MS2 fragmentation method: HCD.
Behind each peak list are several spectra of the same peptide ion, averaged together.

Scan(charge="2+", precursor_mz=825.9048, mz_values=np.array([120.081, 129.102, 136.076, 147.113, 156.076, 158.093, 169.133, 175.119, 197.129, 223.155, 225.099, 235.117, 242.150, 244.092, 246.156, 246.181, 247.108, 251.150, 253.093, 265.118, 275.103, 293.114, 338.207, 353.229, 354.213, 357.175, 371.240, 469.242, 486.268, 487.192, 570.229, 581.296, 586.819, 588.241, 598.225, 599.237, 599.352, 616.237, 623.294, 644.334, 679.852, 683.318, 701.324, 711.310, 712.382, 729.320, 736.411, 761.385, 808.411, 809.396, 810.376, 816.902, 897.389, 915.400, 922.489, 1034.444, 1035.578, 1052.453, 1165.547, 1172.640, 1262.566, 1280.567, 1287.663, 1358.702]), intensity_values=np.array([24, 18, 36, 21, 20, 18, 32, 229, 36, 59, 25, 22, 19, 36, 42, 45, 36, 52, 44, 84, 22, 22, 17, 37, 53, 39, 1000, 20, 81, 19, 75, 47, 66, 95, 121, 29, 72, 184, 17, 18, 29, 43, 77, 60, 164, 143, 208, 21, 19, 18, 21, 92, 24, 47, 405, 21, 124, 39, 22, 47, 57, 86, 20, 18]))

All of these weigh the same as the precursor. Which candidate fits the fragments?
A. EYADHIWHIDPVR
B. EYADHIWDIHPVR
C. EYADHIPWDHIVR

Choose A, EYADHIWHIDPVR. Matched b and y ions stand at 21 for A, 17 for B and 13 for C.

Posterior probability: 0.99
Fragment ions: 136.076 = immonium Y | 158.093 = y1-17 | 169.133 = int(PV-28) | 175.119 = y1 | 197.129 = int(PV) | 223.155 = int(HI-28) | 225.099 = int(DH-28) | 251.150 = int(HI) | 253.093 = int(DH) | 265.118 = a2 | 275.103 = b2-18 | 293.114 = b2 | 353.229 = y3-18 | 354.213 = y3-17 | 371.240 = y3 | 469.242 = y4-17 | 486.268 = y4 | 487.192 = int(YADH) | 586.819 = y9^2+ | 588.241 = a5 | 598.225 = b5-18 | 599.237 = b5-18 isotope | 599.352 = y5 | 616.237 = b5 | 644.334 = y10^2+ | 679.852 = y11^2+ | 701.324 = a6 | 711.310 = b6-18 | 729.320 = b6 | 736.411 = y6 | 761.385 = y12^2+ | 816.902 = p-18^2+ | 897.389 = b7-18 | 915.400 = b7 | 922.489 = y7 | 1034.444 = b8-18 | 1035.578 = y8 | 1052.453 = b8 | 1165.547 = b9 | 1172.640 = y9 | 1262.566 = b10-18 | 1280.567 = b10 | 1287.663 = y10 | 1358.702 = y11